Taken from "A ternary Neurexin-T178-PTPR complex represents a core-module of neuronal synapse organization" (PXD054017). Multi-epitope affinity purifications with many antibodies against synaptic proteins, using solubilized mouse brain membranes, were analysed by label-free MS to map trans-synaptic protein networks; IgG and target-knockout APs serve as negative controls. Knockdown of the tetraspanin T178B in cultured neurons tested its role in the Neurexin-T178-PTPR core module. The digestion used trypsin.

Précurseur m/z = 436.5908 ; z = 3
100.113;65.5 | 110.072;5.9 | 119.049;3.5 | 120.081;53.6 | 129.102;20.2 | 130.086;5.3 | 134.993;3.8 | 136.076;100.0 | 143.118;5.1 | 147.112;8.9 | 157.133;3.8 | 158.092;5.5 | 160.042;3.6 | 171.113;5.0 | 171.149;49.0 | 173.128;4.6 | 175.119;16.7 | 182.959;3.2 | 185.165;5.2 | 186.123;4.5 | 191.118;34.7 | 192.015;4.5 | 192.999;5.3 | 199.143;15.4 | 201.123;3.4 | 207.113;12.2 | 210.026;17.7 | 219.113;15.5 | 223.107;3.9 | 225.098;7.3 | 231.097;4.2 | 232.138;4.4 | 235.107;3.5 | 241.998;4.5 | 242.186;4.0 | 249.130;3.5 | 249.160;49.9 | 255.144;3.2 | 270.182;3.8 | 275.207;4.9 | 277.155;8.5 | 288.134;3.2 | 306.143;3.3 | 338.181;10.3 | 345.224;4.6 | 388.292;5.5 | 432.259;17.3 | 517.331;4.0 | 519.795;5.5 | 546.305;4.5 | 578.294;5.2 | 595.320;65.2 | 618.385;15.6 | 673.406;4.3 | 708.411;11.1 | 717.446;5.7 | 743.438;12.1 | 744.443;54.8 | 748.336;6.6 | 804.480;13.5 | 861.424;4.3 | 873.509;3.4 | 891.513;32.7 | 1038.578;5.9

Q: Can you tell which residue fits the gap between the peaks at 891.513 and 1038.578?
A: They sit 147.065 apart, and that matches phenylalanine (F) (residue mass 147.068).

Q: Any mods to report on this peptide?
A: Negative.

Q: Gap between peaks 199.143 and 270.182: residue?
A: Here the gap is 71.039, a match for alanine (A) with its residue mass of 71.037.

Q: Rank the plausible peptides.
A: VVAFSSVTELKK
Certainty: high
Runners-up: none in contention

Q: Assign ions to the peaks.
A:
mz,ion
120.081,imm. F
129.102,y1-H2O+
130.086,y1-NH3+
147.112,y1+
171.149,a2+
199.143,b2+
242.186,a3+
270.182,b3+
275.207,y2+
288.134,internal AFS-H2O
306.143,internal AFS
388.292,y3+
517.331,y4+
519.795,y9++
546.305,y10-H2O++
618.385,y5+
717.446,y6+
804.480,y7+
873.509,y8-H2O+
891.513,y8+
1038.578,y9+

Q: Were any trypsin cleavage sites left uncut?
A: Uncut after K11; total 1.

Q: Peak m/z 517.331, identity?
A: That peak, m/z 517.331, is y4+: the last 4 residues (ELKK), charge 1+.

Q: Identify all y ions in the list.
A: y1, y2, y3, y4, y5, y6, y7, y8 and y9.